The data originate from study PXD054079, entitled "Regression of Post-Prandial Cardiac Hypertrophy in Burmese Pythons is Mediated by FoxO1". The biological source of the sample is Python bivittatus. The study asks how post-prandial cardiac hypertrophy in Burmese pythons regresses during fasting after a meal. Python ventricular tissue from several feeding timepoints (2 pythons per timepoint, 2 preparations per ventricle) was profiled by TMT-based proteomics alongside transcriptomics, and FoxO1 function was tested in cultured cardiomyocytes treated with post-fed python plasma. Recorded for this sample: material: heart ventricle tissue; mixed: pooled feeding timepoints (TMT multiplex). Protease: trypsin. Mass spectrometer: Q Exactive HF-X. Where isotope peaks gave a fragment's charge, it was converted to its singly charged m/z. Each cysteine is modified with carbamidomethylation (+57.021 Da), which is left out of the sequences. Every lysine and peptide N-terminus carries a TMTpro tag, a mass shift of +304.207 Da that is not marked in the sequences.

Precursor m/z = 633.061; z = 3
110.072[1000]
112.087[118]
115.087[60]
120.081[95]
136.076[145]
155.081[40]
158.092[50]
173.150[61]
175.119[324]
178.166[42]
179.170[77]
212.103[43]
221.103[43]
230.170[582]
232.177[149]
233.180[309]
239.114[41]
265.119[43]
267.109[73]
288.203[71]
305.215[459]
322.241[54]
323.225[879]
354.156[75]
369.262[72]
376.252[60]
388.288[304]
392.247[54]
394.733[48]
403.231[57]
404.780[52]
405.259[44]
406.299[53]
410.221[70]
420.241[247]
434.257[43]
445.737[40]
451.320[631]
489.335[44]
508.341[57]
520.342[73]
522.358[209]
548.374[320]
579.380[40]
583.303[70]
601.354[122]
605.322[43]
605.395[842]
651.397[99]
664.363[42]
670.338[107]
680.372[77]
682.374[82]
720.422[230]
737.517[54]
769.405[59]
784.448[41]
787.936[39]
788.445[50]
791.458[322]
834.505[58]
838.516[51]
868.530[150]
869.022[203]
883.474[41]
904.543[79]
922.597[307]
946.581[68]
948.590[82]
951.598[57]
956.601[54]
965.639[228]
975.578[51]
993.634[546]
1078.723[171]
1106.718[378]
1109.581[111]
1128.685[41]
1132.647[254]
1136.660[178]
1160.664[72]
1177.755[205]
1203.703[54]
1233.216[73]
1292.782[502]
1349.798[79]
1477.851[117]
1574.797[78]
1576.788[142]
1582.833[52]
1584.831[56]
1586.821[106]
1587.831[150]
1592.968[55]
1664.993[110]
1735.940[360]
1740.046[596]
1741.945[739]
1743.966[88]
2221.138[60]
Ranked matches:
1) KANAIADGPK: 0.99
Modifications: only the fixed ones
Formula: C66[13C]21H148N16[15N]6O23
Calculated mass: 1896.1614 Da
Share of listed intensity explained: 34%
Bond coverage: 9 of 9
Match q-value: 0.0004
Protein: Tyrosine--tRNA ligase (YARS2, A0A9F2NR25)
Position in protein: 430-439
Taxon: Python bivittatus
Identified fragments: y1 = 451.320 | y2 = 548.374 | y3 = 605.395 | y4 = 720.422 | y5 = 791.458 | y6 = 904.543 | y7 = 975.578 | y9 = 1160.664 | b1 = 737.517 | b1 2+ = 369.262 | b2 2+ = 404.780 | b3 = 922.597 | b4 = 993.634 | b5 = 1106.718 | b6 = 1177.755 | b7 = 1292.782 | b8 = 1349.798 | a4 = 965.639 | a5 = 1078.723 | cleaved tag = 305.215